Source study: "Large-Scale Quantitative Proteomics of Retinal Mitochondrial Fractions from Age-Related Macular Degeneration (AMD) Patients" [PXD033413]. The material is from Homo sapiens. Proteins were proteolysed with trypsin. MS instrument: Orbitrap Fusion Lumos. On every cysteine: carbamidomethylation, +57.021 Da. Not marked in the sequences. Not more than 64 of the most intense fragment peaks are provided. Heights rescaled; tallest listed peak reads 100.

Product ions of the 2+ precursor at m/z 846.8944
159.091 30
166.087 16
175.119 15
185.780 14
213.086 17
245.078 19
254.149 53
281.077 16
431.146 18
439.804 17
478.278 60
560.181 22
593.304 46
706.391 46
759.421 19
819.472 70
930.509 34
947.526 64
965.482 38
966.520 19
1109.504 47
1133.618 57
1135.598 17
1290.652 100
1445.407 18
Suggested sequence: ADEDEWQLLDGFVR (99%)
Modified residues: none; Formula: C75H109N19O26; Precursor error: -2.9 ppm; Explained intensity: 55%; Bond coverage: 8 of 13; Protein match: GATOR1 complex protein DEPDC5 (DEPDC5, O75140); Location: 975-988; Residues the ladder does not order: A1-D4, G11-V13
Ions assigned:
159.091 30 W immonium
166.087 16 ?
175.119 15 y1
185.780 14 ?
213.086 17 ?
245.078 19 int. DE
254.149 53 ?
281.077 16 ?
431.146 18 b4
439.804 17 ?
478.278 60 y4
560.181 22 b5
593.304 46 y5
706.391 46 y6
759.421 19 ?
819.472 70 y7
930.509 34 y8-NH3
947.526 64 y8
965.482 38 ?
966.520 19 ?
1109.504 47 ?
1133.618 57 y9
1135.598 17 ?
1290.652 100 ?
1445.407 18 ?